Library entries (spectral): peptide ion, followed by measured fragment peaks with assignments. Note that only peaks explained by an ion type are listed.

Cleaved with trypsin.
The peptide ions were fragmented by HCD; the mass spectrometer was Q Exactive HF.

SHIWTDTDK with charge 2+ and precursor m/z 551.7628
110.072,0.125 [immonium H]
129.103,0.211 [y1-H2O]
130.086,0.180 [y1-NH3]
147.113,0.300 [y1]
159.092,0.024 [immonium W]
197.103,0.151 [a2]
207.088,0.043 [b2-H2O]
217.082,0.022 [internal TD]
223.156,0.033 [internal HI-CO]
225.098,1.000 [b2]
251.150,0.041 [internal HI]
262.139,0.081 [y2]
272.176,0.040 [internal IW-CO]
288.135,0.020 [internal WT]
300.171,0.044 [internal IW]
318.130,0.019 [internal TDT]
320.171,0.022 [b3-H2O]
338.182,0.270 [b3]
363.187,0.151 [y3]
433.157,0.034 [internal TDTD]
478.214,0.083 [y4]
508.245,0.034 [y8²⁺]
561.251,0.026 [y5-H2O]
579.263,0.148 [y5]
765.342,0.309 [y6]
860.410,0.036 [y7-H2O]
878.426,0.262 [y7]
Match confidence: very high, 99%